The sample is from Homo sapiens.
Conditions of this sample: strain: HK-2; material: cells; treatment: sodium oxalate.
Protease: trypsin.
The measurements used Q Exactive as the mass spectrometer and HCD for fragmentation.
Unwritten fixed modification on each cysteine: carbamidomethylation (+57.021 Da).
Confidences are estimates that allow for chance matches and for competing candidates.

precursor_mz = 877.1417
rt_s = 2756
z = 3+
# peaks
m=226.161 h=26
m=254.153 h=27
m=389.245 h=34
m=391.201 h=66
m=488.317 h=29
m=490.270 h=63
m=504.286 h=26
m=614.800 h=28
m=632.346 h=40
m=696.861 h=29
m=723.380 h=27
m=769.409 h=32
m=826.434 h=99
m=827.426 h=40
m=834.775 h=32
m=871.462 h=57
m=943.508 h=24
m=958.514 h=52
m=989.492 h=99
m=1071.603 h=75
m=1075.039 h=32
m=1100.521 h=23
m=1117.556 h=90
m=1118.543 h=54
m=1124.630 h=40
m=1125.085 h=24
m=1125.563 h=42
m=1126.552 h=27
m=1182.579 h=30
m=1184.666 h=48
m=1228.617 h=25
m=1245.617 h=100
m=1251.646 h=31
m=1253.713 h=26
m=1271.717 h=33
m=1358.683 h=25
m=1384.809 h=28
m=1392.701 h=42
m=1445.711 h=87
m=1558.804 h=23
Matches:
1. KPGVVYEGQLISIQQYGHQEVTR | 99%
Monoisotopic mass: 2628.3660 Da
Mass error: +14.2 ppm
Matched intensity: 64%
Backbone bonds with an ion: 13 of 22
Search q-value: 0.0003
Source protein: Fibronectin (FN1, P02751)
Residues: 672-694
Residues the ladder does not order: K1-P2, G3-V5, Y6-Q9, E20-R23
Annotation:
y4	504.286
y5 +Q	632.346
y6 +H	769.409
y7 +G	826.434
y8 +Y	989.492
y9 +Q	1117.556
y10 +Q	1245.617
y11 +I	1358.683
y12 +S	1445.711
y12 2+	723.380
y13 +I	1558.804
y18 2+	1075.039
b2 +KP	226.161
b9	958.514
b10 +L	1071.603
b11 +I	1184.666
b12 +S	1271.717
b13 +I	1384.809
y9-NH3	1100.521
y10-NH3 2+	614.800
b12-H2O	1253.713
precursor-NH3 3+	871.462
PGV internal	254.153